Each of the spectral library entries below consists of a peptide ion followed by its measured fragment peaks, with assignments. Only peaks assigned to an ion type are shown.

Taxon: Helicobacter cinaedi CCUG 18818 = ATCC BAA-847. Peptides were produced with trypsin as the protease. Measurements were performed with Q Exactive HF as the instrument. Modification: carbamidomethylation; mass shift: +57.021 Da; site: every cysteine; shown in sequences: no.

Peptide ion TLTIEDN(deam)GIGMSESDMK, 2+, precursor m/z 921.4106
129.102	7	y1-H2O
130.086	3	y1-NH3
147.113	8	y1
187.144	100	a2
197.129	7	b2-H2O
215.139	68	b2
243.135	4	internal-IE
245.075	3	internal-ED
278.152	13	y2
288.192	3	a3
298.175	49	b3-H2O
316.186	34	b3
344.182	5	internal-TIE
393.180	5	y3
411.259	13	b4-H2O
419.141	4	internal-SESD
459.210	4	internal-TIED
480.212	20	y4
609.256	8	y5
696.285	29	y6
884.347	48	y8
997.438	13	y9
1054.453	39	y10
1169.485	29	y11
1266.495	5	y12-H2O
1267.474	4	y12-NH3
1284.507	29	y12
1395.537	13	y13-H2O
1413.544	25	y13
1508.625	3	y14-H2O
1526.631	7	y14
1627.680	5	y15
Confidence: 99%

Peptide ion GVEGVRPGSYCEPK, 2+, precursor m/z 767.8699
101.107	2	imm K
102.055	3	imm E
129.102	38	a2
130.086	4	y1-NH3
133.043	4	imm C(cam)
136.076	3	imm Y
147.113	15	y1
157.097	9	b2
226.155	21	y2-H2O
227.137	2	y2-NH3
244.165	100	y2
290.079	2	internal-CE
343.161	3	b4
355.198	14	y3-H2O
373.207	2	y3
442.238	2	internal-EGVR
533.239	3	y4
598.330	13	b6
625.301	11	y11^2
689.826	5	y12^2
694.249	3	internal-PGSYCE
937.410	13	y8
974.508	5	a10
1002.501	10	b10
1076.482	3	y9-NH3
1145.501	2	b11-NH3
1162.532	14	b11
1249.601	4	y11
1263.578	56	a12
1274.549	2	b12-NH3
1291.573	76	b12
1378.633	3	y12
Confidence: 99%

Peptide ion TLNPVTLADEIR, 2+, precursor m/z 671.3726
173.128	7	internal-VT-CO
175.119	12	y1
184.109	2	internal-NP-CO
187.144	80	a2
197.129	9	b2-H2O
201.124	3	internal-VT
212.103	5	internal-NP
215.139	34	b2
228.134	5	internal-LN
280.166	3	internal-PVT-H2O
288.203	15	y2
298.176	7	internal-PVT
311.171	8	b3-H2O
329.180	8	b3
412.219	2	internal-NPVT
417.245	14	y3
498.277	4	y9-H2O^2
507.287	8	y9^2
532.274	9	y4
603.309	28	y5
716.394	22	y6
817.441	63	y7
916.509	17	y8
995.551	3	y9-H2O
996.535	3	y9-NH3
1013.562	100	y9
1109.585	3	y10-H2O
1110.581	3	y10-NH3
1127.606	27	y10
Confidence: 99%